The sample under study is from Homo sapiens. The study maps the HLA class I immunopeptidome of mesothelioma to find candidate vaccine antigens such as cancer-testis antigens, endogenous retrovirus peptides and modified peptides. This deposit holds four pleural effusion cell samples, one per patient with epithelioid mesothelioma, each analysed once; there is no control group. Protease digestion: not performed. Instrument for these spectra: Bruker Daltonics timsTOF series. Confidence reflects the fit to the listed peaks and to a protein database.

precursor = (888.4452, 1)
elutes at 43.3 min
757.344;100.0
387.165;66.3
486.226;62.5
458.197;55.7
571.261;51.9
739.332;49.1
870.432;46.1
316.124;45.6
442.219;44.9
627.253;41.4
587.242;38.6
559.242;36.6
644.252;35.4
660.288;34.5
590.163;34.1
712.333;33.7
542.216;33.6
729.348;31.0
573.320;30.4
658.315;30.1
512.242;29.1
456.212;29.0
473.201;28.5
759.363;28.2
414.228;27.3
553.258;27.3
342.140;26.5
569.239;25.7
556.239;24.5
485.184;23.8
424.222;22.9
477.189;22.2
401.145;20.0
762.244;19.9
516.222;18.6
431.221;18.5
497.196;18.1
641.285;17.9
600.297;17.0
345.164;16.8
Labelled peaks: [(757.344, "b(7)"), (387.165, "b(3)"), (458.197, "b(4)"), (739.332, "b(7)-H2O"), (870.432, "prec-H2O"), (316.124, "b(2)"), (587.242, "b(5)"), (559.242, "a(5)"), (644.252, "b(6)"), (729.348, "a(7)"), (573.320, "y(6)"), (569.239, "b(5)-H2O")]
Top hit: WEAAEGLL
Confidence: 99%
Elemental formula: C41H61N9O13
Share of listed intensity explained: 41%
Bond coverage: 6 of 7
Taxon: Homo sapiens
Residues the ladder does not order: W1-E2